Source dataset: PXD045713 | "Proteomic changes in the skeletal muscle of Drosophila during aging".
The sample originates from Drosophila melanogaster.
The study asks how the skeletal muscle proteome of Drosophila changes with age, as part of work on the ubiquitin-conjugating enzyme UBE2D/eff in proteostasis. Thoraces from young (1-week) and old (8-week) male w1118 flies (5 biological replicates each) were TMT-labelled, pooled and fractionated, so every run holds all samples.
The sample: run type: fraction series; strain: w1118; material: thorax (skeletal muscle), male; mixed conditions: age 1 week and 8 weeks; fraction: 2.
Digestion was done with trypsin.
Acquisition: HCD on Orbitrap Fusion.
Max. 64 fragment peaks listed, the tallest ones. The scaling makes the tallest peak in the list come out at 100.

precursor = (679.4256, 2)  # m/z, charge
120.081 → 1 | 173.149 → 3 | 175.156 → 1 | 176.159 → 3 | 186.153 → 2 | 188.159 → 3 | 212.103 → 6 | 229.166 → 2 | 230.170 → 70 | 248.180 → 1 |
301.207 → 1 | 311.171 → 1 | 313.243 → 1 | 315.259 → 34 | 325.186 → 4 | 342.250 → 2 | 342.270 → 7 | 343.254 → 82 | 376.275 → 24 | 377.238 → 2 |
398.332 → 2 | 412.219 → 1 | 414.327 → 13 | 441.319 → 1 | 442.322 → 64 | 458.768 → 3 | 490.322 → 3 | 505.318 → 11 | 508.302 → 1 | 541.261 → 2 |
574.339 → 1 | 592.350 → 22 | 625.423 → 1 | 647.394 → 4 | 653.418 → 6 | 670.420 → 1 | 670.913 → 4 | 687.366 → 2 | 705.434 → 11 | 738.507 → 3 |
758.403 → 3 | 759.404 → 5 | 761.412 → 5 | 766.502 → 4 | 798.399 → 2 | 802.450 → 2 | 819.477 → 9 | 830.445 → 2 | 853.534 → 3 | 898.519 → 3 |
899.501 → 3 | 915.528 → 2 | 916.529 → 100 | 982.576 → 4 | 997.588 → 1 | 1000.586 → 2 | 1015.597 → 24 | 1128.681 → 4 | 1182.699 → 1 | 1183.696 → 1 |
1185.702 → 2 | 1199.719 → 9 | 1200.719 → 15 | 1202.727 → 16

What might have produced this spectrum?
(tmt)-IVPNLSEK(tmt)
How sure: 0.99
Other possibilities: none found

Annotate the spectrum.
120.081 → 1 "?" | 173.149 → 3 "?" | 175.156 → 1 "?" | 176.159 → 3 "?" | 186.153 → 2 "?" | 188.159 → 3 "?" | 212.103 → 6 "int(PN)" | 229.166 → 2 "?" | 230.170 → 70 "cleaved tag" | 248.180 → 1 "?" |
301.207 → 1 "?" | 311.171 → 1 "int(VPN)" | 313.243 → 1 "?" | 315.259 → 34 "a(1)" | 325.186 → 4 "int(PNL)" | 342.250 → 2 "?" | 342.270 → 7 "?" | 343.254 → 82 "b(1)" | 376.275 → 24 "y(1)" | 377.238 → 2 "?" |
398.332 → 2 "?" | 412.219 → 1 "int(PNLS)" | 414.327 → 13 "a(2)" | 441.319 → 1 "?" | 442.322 → 64 "b(2)" | 458.768 → 3 "y(6)++" | 490.322 → 3 "?" | 505.318 → 11 "y(2)" | 508.302 → 1 "y(7)++" | 541.261 → 2 "int(PNLSE)" |
574.339 → 1 "y(3)-H2O" | 592.350 → 22 "y(3)" | 625.423 → 1 "a(4)" | 647.394 → 4 "?" | 653.418 → 6 "b(4)" | 670.420 → 1 "precursor-H2O++" | 670.913 → 4 "precursor-NH3++" | 687.366 → 2 "?" | 705.434 → 11 "y(4)" | 738.507 → 3 "a(5)" |
758.403 → 3 "?" | 759.404 → 5 "?" | 761.412 → 5 "?" | 766.502 → 4 "b(5)" | 798.399 → 2 "?" | 802.450 → 2 "y(5)-NH3" | 819.477 → 9 "y(5)" | 830.445 → 2 "?" | 853.534 → 3 "b(6)" | 898.519 → 3 "y(6)-H2O" |
899.501 → 3 "y(6)-NH3" | 915.528 → 2 "?" | 916.529 → 100 "y(6)" | 982.576 → 4 "b(7)" | 997.588 → 1 "y(7)-H2O" | 1000.586 → 2 "?" | 1015.597 → 24 "y(7)" | 1128.681 → 4 "?" | 1182.699 → 1 "?" | 1183.696 → 1 "?" |
1185.702 → 2 "?" | 1199.719 → 9 "?" | 1200.719 → 15 "?" | 1202.727 → 16 "?"

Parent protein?
Dipeptidyl peptidase 3 (DppIII, Q9VHR8), residues 179 to 186; number of other genes with the same peptide: 1.